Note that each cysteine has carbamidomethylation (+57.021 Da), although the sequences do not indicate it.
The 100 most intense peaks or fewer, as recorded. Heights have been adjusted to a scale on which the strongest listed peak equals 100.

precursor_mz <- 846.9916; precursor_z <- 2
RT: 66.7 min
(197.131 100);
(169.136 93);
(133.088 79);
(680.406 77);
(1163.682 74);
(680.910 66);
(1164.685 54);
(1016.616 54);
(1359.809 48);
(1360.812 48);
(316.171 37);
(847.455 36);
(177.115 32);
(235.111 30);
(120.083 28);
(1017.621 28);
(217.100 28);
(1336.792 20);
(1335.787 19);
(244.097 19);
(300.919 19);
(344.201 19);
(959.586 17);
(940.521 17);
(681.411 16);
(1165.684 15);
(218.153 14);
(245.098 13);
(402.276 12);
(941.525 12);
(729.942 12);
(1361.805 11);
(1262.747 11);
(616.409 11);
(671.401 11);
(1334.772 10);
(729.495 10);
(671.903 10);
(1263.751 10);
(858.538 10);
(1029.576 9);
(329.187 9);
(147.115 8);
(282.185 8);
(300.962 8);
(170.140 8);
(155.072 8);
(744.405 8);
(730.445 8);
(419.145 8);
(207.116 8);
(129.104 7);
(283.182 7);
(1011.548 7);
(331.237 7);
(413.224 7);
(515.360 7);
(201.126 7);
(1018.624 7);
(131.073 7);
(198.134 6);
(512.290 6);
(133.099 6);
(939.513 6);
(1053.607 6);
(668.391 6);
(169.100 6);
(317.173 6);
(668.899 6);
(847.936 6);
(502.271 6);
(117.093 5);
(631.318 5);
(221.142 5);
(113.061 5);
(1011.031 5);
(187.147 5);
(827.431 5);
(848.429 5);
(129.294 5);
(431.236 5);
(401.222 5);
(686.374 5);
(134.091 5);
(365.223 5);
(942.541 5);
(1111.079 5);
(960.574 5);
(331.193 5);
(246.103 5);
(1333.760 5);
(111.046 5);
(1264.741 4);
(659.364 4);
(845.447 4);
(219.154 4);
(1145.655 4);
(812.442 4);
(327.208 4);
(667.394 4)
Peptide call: FSVPVFGTELTIALAK
Posterior probability: 0.99
Calculated mass: 1691.9498 Da; Matched intensity: 68%; Bond coverage: 14 of 15; Organism: Carnobacterium divergens; Residues whose order the peaks leave open: F1-S2
Matched peaks: y1 147.115 | y2 218.153 | y3 331.237 | y4 402.276 | y5 515.360 | y6 616.409 | y7 729.495 | y8 858.538 | y9 959.586 | y10 1016.616 | y11 1163.682 | y12 1262.747 | y13 1359.809 | y13²⁺ 680.406 | y14²⁺ 729.942 | b2 235.111 | b4 431.236 | y1-H2O 129.104 | y2-NH3 201.126 | y11-H2O 1145.655 | y13-H2O²⁺ 671.401 | b2-H2O 217.100 | b3-H2O 316.171 | b4-H2O 413.224 | b5-H2O 512.290 | b6-H2O 659.364 | a2 207.116 | internal VP-CO 169.136 | internal VP 197.131 | internal PVF 344.201 | internal PVFG 401.222 | internal PVFGT 502.271 | internal PVFGTE 631.318 | F immonium 120.083 | internal VP-CO isotope 170.140 | internal VP isotope 198.134 | y2 isotope 219.154 | b3-H2O isotope 317.173 | y13-H2O²⁺ isotope 671.903 | y13²⁺ isotope 680.910 | y13²⁺ 2nd isotope 681.411 | y14²⁺ isotope 730.445 | y10 isotope 1017.621 | y10 2nd isotope 1018.624 | y11 isotope 1164.685 | y11 2nd isotope 1165.684 | y12 isotope 1263.751 | y13 isotope 1360.812 | y13 2nd isotope 1361.805

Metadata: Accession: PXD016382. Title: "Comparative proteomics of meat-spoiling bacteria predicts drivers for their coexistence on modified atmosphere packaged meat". Conditions of this sample: material: bacterial cells; medium: meat simulation medium; time: exponential growth phase. The proteins were cleaved with trypsin. Fragmentation: HCD; instrument: Q Exactive HF-X.